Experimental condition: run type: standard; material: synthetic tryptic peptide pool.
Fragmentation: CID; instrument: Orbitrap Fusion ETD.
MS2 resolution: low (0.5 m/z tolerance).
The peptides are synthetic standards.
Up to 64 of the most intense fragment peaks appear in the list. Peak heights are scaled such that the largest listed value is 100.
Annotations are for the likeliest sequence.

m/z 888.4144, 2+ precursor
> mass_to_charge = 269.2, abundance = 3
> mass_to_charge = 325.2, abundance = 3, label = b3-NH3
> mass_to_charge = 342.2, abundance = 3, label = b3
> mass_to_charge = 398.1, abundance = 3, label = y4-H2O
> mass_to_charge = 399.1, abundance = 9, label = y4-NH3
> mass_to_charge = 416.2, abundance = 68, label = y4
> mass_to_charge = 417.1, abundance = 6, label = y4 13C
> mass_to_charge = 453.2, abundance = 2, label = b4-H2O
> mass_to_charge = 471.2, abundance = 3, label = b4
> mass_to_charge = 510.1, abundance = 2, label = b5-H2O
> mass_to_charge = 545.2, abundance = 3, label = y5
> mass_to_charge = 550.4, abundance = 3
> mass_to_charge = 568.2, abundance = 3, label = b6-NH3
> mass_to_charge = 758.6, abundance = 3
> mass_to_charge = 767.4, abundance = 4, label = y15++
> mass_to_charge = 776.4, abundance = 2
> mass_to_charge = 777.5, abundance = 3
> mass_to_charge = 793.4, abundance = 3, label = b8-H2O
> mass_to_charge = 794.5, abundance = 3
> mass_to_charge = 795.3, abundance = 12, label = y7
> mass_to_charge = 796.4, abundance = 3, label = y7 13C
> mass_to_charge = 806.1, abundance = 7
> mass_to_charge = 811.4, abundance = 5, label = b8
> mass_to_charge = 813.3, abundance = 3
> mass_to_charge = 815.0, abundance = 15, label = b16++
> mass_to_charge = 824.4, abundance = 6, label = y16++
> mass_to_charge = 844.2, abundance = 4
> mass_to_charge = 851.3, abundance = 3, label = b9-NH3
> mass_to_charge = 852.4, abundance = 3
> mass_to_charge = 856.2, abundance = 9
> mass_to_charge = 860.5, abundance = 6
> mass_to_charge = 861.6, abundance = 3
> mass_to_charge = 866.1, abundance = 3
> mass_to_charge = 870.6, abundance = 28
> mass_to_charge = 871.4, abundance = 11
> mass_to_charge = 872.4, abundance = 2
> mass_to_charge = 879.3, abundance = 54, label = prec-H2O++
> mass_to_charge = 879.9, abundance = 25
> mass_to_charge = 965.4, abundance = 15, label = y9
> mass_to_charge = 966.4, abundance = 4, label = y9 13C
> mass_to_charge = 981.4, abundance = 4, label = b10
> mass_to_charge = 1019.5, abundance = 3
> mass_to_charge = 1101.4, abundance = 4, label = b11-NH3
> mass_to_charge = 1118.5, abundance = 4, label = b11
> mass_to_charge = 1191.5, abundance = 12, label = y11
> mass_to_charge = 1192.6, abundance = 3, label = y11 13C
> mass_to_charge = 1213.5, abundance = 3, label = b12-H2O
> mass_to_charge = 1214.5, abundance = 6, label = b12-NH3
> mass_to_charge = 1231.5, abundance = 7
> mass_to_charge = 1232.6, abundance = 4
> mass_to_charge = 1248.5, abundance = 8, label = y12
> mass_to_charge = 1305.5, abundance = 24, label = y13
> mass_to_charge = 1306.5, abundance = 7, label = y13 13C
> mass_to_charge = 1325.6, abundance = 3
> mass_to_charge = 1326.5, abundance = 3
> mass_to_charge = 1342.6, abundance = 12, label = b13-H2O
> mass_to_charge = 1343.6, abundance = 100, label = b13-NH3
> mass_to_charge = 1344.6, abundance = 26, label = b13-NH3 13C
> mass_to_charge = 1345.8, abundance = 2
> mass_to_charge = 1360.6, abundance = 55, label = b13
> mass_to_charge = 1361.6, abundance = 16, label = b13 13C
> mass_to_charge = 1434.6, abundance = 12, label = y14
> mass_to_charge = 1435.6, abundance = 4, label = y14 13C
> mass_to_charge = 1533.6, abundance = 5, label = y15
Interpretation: QNVEGGPEGLHLEPGNE 99%
Modified residues: none; Theoretical neutral mass: 1774.8122 Da; Bonds covered: 12 of 16; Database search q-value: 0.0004; Neutral mass: 1774.814 Da; Specificity: one end was not made by the enzyme; Order taken from the database: P7-E8, G9-L10, P14-N16